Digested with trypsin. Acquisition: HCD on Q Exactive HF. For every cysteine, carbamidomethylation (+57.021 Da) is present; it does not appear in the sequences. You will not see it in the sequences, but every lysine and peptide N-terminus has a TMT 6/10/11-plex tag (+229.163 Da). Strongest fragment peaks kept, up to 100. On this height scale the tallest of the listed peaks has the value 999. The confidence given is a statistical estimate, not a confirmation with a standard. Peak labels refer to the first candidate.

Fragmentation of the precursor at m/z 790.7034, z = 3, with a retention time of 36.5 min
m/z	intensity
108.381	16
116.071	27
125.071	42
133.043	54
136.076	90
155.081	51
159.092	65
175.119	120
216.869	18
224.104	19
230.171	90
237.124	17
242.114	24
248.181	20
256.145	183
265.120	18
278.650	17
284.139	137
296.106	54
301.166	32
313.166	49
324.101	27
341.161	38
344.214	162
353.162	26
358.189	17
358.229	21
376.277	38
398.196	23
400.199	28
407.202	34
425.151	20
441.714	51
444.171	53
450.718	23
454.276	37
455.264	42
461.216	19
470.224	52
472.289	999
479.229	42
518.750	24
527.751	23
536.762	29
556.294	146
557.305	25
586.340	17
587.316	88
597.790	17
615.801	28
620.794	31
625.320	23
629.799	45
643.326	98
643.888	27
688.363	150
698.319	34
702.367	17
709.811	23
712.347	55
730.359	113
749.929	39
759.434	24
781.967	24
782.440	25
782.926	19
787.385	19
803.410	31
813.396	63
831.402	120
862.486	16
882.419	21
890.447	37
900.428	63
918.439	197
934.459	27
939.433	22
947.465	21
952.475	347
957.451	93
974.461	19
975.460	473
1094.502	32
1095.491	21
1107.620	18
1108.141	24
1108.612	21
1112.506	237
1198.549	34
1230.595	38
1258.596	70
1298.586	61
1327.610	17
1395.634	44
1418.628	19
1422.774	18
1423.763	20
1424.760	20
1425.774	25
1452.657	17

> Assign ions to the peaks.
133.043: imm. C(cam)
136.076: imm. Y
155.081: internal GP
159.092: imm. W
175.119: y1
224.104: internal SGP-H2O
230.171: cleaved tag
237.124: internal YT-CO
242.114: internal SGP
256.145: internal PW-CO
265.120: internal YT
284.139: internal PW
296.106: internal CY-CO
324.101: internal CY
341.161: internal GPW
344.214: b1
425.151: internal CYT
444.171: internal PWC
454.276: y4-H2O
455.264: y4-NH3
472.289: y4
556.294: b3
587.316: y5
625.320: b4-H2O
643.326: b4
688.363: y6
698.319: y11(2+)
702.367: a5
712.347: b5-H2O
730.359: b5
803.410: a6
813.396: b6-H2O
831.402: b6
890.447: a7
900.428: b7-H2O
918.439: b7
934.459: y8-H2O
947.465: a8
952.475: y8
957.451: b8-H2O
975.460: b8
1094.502: y9-H2O
1112.506: y9
1230.595: a10
1258.596: b10
1298.586: y10
1395.634: y11
1418.628: b11
1452.657: y12

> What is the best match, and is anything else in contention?
1. NPDSSTSGPWCYTTDPTVR (confidence 99%)

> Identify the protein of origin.
Prothrombin (F2, P18292), residues 160 to 178.